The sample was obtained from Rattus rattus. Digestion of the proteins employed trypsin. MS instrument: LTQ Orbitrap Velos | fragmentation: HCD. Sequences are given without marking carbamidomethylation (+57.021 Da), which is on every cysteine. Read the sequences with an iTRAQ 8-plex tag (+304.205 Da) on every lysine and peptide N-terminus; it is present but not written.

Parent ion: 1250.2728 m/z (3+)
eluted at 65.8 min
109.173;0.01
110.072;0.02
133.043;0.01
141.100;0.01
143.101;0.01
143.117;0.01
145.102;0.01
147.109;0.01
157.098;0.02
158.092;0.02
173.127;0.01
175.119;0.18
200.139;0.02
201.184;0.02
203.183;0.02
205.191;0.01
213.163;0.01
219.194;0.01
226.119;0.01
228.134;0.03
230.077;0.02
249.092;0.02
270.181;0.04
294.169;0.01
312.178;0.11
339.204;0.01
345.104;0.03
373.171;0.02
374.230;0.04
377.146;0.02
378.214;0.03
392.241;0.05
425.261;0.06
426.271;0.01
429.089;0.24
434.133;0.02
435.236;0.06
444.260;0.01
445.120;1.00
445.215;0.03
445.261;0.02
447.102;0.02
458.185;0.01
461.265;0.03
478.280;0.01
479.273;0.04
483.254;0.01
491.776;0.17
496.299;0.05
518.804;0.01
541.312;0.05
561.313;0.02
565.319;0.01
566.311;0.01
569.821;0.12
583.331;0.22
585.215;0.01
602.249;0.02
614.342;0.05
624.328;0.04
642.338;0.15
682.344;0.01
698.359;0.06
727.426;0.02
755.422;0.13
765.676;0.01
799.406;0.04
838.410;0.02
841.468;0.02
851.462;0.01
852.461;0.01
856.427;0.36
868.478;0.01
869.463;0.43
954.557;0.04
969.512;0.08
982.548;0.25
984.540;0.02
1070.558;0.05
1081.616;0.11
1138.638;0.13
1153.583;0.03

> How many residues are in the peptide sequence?
Peptide length = 32 residues.

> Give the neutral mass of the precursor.
3747.797 Da = 3 × (m/z − 1.00728).

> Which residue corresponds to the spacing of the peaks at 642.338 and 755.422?
Gap of 113.084 observed, consistent with residue mass 113.084 for leucine or isoleucine (L/I).

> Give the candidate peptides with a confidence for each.
1. SSYLNIVGLVGSIDNDFCGTDM[Oxidation]TIGTDSALHR (confidence 0.99)

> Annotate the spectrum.
immonium H	110.072
immonium C(cam)	133.043
int. VG	157.098
y1-NH3	158.092
y1	175.119
int. LN-CO	200.139
int. IV	213.163
int. LN	228.134
int. DN	230.077
int. M[Oxidation]T	249.092
int. IVG	270.181
y2-H2O	294.169
y2	312.178
int. DND	345.104
int. GSID	373.171
int. NDF	377.146
b1	392.241
y3	425.261
y3 M+1	426.271
int. CGTD	434.133
int. IDND	458.185
b2-H2O	461.265
b2	479.273
y4	496.299
y5-H2O	565.319
y5-NH3	566.311
y5	583.331
a3	614.342
b3-H2O	624.328
b3	642.338
y6	698.359
a4	727.426
b4	755.422
y7	799.406
y8-H2O	838.410
a5	841.468
b5-H2O	851.462
b5-H2O M+1	852.461
y8	856.427
b5	869.463
a6	954.557
y9	969.512
b6	982.548
y10	1070.558
b7	1081.616
b8	1138.638
y11-CH4SO	1153.583

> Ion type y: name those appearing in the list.
y1, y2, y3, y4, y5, y6, y7, y8, y9 and y10.

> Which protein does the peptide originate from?
ATP-dependent 6-phosphofructokinase (Pfkm, A0A0G2KBC7, Rattus norvegicus), residues 224 to 255.

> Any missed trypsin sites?
Zero missed sites.